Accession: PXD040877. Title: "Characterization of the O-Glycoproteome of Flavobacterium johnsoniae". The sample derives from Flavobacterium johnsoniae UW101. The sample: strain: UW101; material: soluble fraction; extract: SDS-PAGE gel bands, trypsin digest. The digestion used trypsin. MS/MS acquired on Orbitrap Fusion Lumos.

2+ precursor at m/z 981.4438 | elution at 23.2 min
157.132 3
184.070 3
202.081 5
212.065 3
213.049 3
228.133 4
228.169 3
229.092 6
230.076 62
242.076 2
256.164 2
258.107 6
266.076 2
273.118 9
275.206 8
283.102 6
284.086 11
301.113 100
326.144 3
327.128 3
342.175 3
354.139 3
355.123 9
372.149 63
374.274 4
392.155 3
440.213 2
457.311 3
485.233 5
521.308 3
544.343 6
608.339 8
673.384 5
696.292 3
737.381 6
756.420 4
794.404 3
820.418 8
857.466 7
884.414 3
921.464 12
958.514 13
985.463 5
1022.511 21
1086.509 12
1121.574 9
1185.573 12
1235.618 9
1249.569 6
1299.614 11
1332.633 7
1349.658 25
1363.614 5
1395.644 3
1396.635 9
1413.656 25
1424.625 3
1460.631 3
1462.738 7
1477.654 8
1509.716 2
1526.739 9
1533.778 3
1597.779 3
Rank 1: NDAAINNYTTM(ox)ESM(ox)VKK
Confidence in the match: 99%
PTMs: oxidation on M11 and oxidation on M14
Monoisotopic mass: 1960.8870 Da
Precursor mass error: -7.1 ppm
Intensity explained: 80%
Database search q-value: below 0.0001
Protein match: Dipeptidyl-peptidase (Fjoh_0416, A5FMW8)
Residues: 585-601
Taxon: Flavobacterium johnsoniae
Precursor neutral mass: 1960.873 Da
Order not shown by the fragments: N1-D2
What each peak is:
157.132 3 none
184.070 3 none
202.081 5 a2
212.065 3 b2-H2O
213.049 3 b2-NH3
228.133 4 IN internal
228.169 3 VK internal
229.092 6 NN internal
230.076 62 b2
242.076 2 none
256.164 2 AAI internal
258.107 6 DAA internal
266.076 2 none
273.118 9 a3
275.206 8 y2
283.102 6 b3-H2O
284.086 11 b3-NH3
301.113 100 b3
326.144 3 none
327.128 3 none
342.175 3 INN internal
354.139 3 b4-H2O
355.123 9 b4-NH3
372.149 63 b4
374.274 4 y3
392.155 3 NNY internal
440.213 2 none
457.311 3 y4-CH4SO
485.233 5 b5
521.308 3 y4
544.343 6 y5-CH4SO
608.339 8 y5
673.384 5 y6-CH4SO
696.292 3 b7-NH3
737.381 6 y6
756.420 4 none
794.404 3 none
820.418 8 y7-CH4SO
857.466 7 none
884.414 3 y7
921.464 12 y8-CH4SO
958.514 13 none
985.463 5 y8
1022.511 21 y9-CH4SO
1086.509 12 y9
1121.574 9 none
1185.573 12 y10-CH4SO
1235.618 9 none
1249.569 6 y10
1299.614 11 y11-CH4SO
1332.633 7 none
1349.658 25 none
1363.614 5 y11
1395.644 3 none
1396.635 9 none
1413.656 25 y12-CH4SO
1424.625 3 none
1460.631 3 y12-NH3
1462.738 7 none
1477.654 8 y12
1509.716 2 none
1526.739 9 y13-CH4SO
1533.778 3 none
1597.779 3 y14-CH4SO